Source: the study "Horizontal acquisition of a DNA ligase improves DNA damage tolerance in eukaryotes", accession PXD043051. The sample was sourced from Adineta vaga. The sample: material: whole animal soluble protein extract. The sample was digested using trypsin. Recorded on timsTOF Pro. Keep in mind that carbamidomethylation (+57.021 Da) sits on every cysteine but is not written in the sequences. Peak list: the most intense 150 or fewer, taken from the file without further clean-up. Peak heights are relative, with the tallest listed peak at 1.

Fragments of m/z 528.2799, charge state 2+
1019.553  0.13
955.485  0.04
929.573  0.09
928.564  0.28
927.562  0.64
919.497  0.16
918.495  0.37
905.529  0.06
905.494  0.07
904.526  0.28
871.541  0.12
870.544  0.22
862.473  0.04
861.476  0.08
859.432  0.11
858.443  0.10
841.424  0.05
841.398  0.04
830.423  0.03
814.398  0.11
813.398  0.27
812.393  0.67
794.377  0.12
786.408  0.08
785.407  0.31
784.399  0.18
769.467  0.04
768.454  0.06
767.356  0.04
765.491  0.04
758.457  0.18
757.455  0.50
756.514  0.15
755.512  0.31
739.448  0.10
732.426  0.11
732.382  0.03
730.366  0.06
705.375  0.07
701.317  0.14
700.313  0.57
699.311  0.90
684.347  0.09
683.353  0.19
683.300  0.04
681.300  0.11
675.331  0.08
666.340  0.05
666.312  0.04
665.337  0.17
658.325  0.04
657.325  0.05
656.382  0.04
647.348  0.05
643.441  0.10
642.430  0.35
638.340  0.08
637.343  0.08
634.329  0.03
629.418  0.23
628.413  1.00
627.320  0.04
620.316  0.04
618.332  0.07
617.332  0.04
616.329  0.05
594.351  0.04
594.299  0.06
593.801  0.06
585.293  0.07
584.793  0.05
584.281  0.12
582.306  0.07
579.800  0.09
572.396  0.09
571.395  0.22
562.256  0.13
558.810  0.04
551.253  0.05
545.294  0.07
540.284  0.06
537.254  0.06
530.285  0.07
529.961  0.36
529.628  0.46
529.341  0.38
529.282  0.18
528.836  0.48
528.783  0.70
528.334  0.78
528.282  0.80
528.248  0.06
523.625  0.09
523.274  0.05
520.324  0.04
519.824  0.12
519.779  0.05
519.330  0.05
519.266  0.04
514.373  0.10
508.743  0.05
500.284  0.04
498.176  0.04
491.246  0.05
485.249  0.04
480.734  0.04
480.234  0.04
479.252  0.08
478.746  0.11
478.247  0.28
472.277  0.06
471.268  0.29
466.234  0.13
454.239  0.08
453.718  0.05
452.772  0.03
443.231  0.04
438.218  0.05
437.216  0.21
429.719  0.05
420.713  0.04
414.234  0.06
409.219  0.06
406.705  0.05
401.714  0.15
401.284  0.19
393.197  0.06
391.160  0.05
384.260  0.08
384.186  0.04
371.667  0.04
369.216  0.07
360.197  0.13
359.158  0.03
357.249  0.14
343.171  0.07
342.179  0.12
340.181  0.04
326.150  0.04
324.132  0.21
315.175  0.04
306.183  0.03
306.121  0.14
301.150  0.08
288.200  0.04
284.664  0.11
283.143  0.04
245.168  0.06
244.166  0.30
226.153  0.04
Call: HGEIFDLPK
Confidence in the match: 99%
Other possibilities: none
Calculated mass: 1054.5447 Da
Precursor error: +0.5 ppm
Explained intensity: 33%
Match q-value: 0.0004
Protein match: N-acetylphosphatidylethanolamine-hydrolyzing phospholipase D (EDS130_LOCUS32682, A0A814UZ32)
Protein positions: 342-350
Precursor neutral mass: 1054.545 Da
Assigned peaks: 699.311 -> b6+, 528.282 -> parent++, 528.783 -> parent++ isotope, 812.393 -> b7+, 700.313 -> b6+ isotope, 918.495 -> y8+, 244.166 -> y2+, 813.398 -> b7+ isotope, 437.216 -> b4+, 324.132 -> b3+, 529.282 -> parent++ 2nd isotope, 784.399 -> a7+, 919.497 -> y8+ isotope, 701.317 -> b6+ 2nd isotope, 357.249 -> y3+, 306.121 -> b3-H2O+, 794.377 -> b7-H2O+, 584.281 -> b5+, 681.300 -> b6-H2O+, 814.398 -> b7+ 2nd isotope, 732.426 -> y6+, 861.476 -> y7+, 472.277 -> y4+, 245.168 -> y2+ isotope, 409.219 -> a4+, 406.705 -> b7++, 438.218 -> b4+ isotope, 519.266 -> parent-H2O++, 862.473 -> y7+ isotope, 226.153 -> y2-H2O+
Probably co-isolated: KGDIIQILR [z=2] - 301.150 -> b3+, 414.234 -> b4+, 642.430 -> y5+, 755.512 -> y6+, 870.544 -> y7+, 927.562 -> y8+